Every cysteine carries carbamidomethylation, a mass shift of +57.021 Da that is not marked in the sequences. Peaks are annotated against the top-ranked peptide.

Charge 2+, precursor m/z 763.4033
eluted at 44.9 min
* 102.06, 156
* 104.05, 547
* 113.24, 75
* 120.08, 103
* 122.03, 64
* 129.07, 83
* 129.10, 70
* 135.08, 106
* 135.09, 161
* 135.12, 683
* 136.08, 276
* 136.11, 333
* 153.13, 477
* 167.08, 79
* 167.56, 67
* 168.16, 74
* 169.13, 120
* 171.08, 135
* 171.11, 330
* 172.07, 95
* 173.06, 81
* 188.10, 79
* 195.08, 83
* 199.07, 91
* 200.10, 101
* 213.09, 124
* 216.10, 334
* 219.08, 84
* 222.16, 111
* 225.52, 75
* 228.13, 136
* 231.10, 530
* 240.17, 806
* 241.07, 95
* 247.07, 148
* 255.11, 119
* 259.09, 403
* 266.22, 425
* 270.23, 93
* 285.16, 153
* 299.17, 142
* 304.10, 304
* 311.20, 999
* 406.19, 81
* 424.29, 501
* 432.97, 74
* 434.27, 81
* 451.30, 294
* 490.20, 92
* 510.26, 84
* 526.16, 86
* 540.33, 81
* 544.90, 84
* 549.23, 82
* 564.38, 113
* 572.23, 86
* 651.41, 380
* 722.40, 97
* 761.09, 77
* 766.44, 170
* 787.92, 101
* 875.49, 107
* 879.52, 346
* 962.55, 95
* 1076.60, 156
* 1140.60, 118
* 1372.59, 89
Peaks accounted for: 153.13 -> y1 +K[Label:13C(6)], 240.17 -> y2 +S, 311.20 -> y3 +A, 424.29 -> y4 +L, 651.41 -> y6 +NI, 766.44 -> y7 +D, 879.52 -> y8 +L, 1140.60 -> y11 +GGM[Oxidation], 171.11 -> b2 +IG, 285.16 -> b3 +N, 135.12 -> y1-H2O, 136.11 -> y1-NH3, 222.16 -> y2-H2O, 172.07 -> int(GN), 188.10 -> int(NT-CO), 216.10 -> int(NT), 228.13 -> int(NI), 490.20 -> int(M[Oxidation]LDN), 104.05 -> Imm-M
Call: IGNTGGM[Oxidation]LDNILASK[Label:13C(6)] (confidence 99%)
Mods: oxidation on M7 and a heavy SILAC label on K15
Elemental formula: C57[13C]6H110N18O23S
Calculated monoisotopic mass: 1524.7913 Da
Error: +0.5 ppm
Share of listed intensity explained: 51%
Bonds covered: 10 of 14
From protein: ATP-citrate synthase (Acly, Q91V92)
Residues: 626-640
Taxon: Mus musculus
Neutral mass: 1524.792 Da
Residues the ladder does not order: I1-G2, G5-M7, N10-I11

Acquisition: Species of origin: Mus musculus. The sample: treatment: germ-free. Proteins were subjected to digestion with trypsin. How were the ions fragmented? By HCD.